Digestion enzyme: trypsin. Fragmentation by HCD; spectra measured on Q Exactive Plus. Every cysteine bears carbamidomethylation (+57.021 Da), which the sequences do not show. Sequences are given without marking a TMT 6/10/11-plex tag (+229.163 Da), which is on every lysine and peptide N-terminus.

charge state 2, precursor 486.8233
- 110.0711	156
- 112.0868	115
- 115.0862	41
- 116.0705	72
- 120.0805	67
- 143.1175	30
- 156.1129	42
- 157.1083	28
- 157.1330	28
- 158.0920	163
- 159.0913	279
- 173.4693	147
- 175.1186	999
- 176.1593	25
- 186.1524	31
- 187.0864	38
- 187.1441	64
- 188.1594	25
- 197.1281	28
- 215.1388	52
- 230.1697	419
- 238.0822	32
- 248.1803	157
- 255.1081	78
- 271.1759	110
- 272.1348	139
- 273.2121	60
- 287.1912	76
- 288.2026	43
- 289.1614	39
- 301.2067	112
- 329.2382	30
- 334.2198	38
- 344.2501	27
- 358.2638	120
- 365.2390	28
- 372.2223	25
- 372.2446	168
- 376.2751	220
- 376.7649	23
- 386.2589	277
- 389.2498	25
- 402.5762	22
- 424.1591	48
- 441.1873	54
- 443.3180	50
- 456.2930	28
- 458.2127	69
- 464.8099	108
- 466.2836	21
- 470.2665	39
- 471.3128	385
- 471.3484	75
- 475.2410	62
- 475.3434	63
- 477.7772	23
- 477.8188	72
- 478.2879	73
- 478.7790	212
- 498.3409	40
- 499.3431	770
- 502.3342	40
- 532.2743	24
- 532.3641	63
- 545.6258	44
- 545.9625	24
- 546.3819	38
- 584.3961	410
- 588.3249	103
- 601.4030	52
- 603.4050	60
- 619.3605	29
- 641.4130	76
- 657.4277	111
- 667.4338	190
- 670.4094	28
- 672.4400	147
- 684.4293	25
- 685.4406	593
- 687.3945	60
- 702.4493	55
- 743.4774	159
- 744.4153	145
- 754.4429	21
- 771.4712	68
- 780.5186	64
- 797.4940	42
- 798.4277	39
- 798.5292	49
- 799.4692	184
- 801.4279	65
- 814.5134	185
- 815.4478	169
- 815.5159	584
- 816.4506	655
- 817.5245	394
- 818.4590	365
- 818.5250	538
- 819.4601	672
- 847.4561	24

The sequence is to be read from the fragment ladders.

The precursor m/z of 486.8233 at charge 2+ translates to a neutral mass of 971.632 Da.

Series: y; read from: C-terminus; start: water plus a proton (19.018):
y1 175.1186: +156.1008 = R
y2 288.2026: +113.0840 = L/I
y3 389.2498: +101.0472 = T
y4 502.3342: +113.0844 = L/I
y5 601.4030: +99.0688 = V
y6 672.4400: +71.0370 = A
Remainder from the last y ion to MH+: 300.20 = A with the terminal +229.16

b series, read from the N-terminus, beginning at a proton (1.007):
b1 301.2067: +300.1994 = A with the terminal +229.16
b2 372.2446: +71.0379 = A
b3 471.3128: +99.0682 = V
b4 584.3961: +113.0833 = L/I
b5 685.4406: +101.0445 = T
b6 798.5292: +113.0886 = L/I
Delta mass, final b ion to full peptide (MH+ minus water): 156.10 = R

AAVLTLR is the matched peptide, and its calculated mass is 971.633 Da. Caveat: nothing in these steps tells L from I.

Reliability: 0.99
Annotated peaks:
- 112.0868: immonium R-NH3
- 157.1083: y1-H2O
- 158.0920: y1-NH3
- 175.1186: y1
- 230.1697: cleaved tag
- 271.1759: y2-NH3
- 273.2121: a1
- 288.2026: y2
- 301.2067: b1
- 344.2501: a2
- 372.2223: y3-NH3
- 372.2446: b2
- 389.2498: y3
- 443.3180: a3
- 471.3128: b3
- 477.8188: parent-H2O 2+
- 502.3342: y4
- 584.3961: b4
- 601.4030: y5
- 667.4338: b5-H2O
- 672.4400: y6
- 685.4406: b5
- 780.5186: b6-H2O
- 798.5292: b6